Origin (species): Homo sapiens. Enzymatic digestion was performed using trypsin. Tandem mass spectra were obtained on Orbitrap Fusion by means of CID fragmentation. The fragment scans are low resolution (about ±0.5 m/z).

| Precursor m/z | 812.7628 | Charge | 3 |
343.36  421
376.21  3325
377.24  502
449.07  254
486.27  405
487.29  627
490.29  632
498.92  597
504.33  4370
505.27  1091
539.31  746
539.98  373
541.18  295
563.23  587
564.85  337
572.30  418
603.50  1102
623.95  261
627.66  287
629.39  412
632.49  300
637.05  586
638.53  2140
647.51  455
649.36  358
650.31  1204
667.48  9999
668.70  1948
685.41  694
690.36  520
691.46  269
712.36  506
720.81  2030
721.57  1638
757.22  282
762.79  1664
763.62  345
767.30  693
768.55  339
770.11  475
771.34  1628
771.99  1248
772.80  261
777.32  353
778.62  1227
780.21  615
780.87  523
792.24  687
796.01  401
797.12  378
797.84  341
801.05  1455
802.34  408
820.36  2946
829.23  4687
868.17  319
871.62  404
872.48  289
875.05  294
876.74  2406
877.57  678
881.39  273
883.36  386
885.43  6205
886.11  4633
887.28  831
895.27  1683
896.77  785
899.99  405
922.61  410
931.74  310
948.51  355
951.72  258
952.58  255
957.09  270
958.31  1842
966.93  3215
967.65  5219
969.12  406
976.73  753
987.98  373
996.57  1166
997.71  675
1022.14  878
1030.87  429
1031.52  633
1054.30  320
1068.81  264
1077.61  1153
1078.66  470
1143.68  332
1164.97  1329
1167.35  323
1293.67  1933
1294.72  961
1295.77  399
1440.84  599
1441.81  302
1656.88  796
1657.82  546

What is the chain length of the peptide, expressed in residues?
17 residues.

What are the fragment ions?
376.21 → y1
504.33 → y2
667.48 → y3
895.27 → y5
996.57 → y6
1143.68 → y7
637.05 → y8++
343.36 → b1
490.29 → b2
603.50 → b3
690.36 → b4
976.73 → b7
1077.61 → b8
539.31 → b8++
1293.67 → b10
647.51 → b10++
1440.84 → b11
720.81 → b11++
771.34 → b12++
1656.88 → b13
829.23 → b13++
885.43 → b14++
966.93 → b15++
487.29 → y2-NH3
649.36 → y3-H2O
650.31 → y3-NH3
638.53 → b10-H2O++
876.74 → b14-H2O++
1022.14 → b16-H2O++
820.36 → b13-H2O++ or b13-NH3++
377.24 → y1 M+1
505.27 → y2 M+1
691.46 → b4 M+1
997.71 → y6 M+1
1078.66 → b8 M+1
1294.72 → b10 M+1
1441.81 → b11 M+1
1657.82 → b13 M+1

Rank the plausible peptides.
1. (tmt)-LFLSDGNTSEFTDIYQK(tmt) (99%)

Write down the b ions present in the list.
b1, b2, b3, b4, b7, b8, b10, b11, b12, b13, b14 and b15.

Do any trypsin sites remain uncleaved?
Zero missed sites.

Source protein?
Inhibitor of Bruton tyrosine kinase (IBTK, Q9P2D0), residues 592 to 608.